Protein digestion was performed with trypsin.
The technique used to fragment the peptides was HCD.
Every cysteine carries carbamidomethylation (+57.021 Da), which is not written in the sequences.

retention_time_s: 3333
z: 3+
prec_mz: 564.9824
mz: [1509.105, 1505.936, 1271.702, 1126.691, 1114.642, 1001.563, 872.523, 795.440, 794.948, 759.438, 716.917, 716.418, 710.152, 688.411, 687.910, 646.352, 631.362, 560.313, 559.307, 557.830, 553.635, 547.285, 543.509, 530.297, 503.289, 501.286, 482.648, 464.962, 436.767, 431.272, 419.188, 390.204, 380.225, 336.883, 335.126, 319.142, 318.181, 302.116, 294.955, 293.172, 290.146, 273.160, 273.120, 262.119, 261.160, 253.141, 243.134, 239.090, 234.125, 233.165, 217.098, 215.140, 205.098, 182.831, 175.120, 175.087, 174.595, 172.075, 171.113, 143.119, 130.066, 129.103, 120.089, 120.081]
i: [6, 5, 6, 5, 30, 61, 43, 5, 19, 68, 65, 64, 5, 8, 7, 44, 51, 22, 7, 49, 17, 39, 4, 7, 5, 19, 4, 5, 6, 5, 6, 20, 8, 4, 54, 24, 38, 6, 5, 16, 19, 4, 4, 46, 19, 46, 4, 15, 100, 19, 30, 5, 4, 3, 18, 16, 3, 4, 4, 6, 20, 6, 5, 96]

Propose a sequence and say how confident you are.
NFGLFLEILVKEDR 99%

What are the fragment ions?
234.13 is a2+; 120.08 is immonium F; 759.44 is y6+; 716.92 is y12++ iso1; 716.42 is y12++; 1001.56 is y8+; 631.36 is y10++; 557.83 is y9++; 262.12 is b2+; 646.35 is y5+; 872.52 is y7+; 547.29 is y4+; 318.18 is int(FGL); 1114.64 is y9+; 319.14 is b3+; 390.20 is int(FLE); 261.16 is int(LF); 233.17 is int(LF-CO); 290.15 is y2+; 501.29 is y8++; 175.12 is y1+; 688.41 is y11++ iso1; 380.23 is y6++; 687.91 is y11++; 559.31 is parent-NH3+++; 143.12 is int(GL-CO); 302.12 is b3-NH3+; 436.77 is y7++; 419.19 is y3+; 215.14 is int(LE-CO); 503.29 is int(LFLE); 205.10 is int(FG); 171.11 is int(GL); 243.13 is int(LE); 273.12 is y2-NH3+

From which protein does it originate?
Growth/differentiation factor 3 (GDF3, Q9NR23), residues 197 to 210.